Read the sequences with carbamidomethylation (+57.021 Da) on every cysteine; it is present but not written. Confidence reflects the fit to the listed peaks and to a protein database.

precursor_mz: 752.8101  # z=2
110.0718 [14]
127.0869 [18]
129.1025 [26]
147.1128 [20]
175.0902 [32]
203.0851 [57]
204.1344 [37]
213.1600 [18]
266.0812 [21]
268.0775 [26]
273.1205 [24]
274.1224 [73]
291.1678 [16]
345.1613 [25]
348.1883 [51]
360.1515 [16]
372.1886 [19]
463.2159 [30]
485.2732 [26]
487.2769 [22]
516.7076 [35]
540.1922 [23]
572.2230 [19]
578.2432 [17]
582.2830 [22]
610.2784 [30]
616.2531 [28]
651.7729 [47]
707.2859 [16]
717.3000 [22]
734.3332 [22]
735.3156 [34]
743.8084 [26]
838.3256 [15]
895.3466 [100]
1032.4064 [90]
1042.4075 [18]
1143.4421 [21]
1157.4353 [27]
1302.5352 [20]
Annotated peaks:
- y1+ +K, 147.1128
- y2+ +G, 204.1344
- y3+ +S, 291.1678
- y4+ +G, 348.1883
- y5+ +D, 463.2159
- y6+ +D, 578.2432
- y7+ +E, 707.2859
- y8+ +M, 838.3256
- y9+ +G, 895.3466
- y10+ +H, 1032.4064
- y10++, 516.7076
- y12++ +AQ, 616.2531
- y13+ +A, 1302.5352
- y13++, 651.7729
- y14++ +M, 717.3000
- b2+ +AM, 203.0851
- b3+ +A, 274.1224
- b4+ +A, 345.1613
- b6+ +QH, 610.2784
- b10+, 1042.4075
- b11+ +D, 1157.4353
- y1-H2O+, 129.1025
- y11-NH3+, 1143.4421
- y11-NH3++, 572.2230
- a2+, 175.0902
- a6+, 582.2830
- prec-H2O++, 743.8084
- H immonium, 110.0718
Plausible peptides:
1. AMAAQHGMEDDGSGK (0.99)
Modifications: none
Theoretical neutral mass: 1503.6082 Da
Error: -1.7 ppm
Intensity explained: 78%

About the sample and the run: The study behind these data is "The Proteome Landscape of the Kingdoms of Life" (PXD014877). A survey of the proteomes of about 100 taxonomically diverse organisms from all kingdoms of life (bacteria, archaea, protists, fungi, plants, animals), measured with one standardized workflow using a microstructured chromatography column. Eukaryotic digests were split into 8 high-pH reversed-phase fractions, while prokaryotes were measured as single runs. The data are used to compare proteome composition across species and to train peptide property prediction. Sample details: organism: Gallus gallus; fraction: high-pH fraction 7. Digestion protease: trypsin. The mass spectrometer used was Q Exactive, with HCD as the fragmentation method.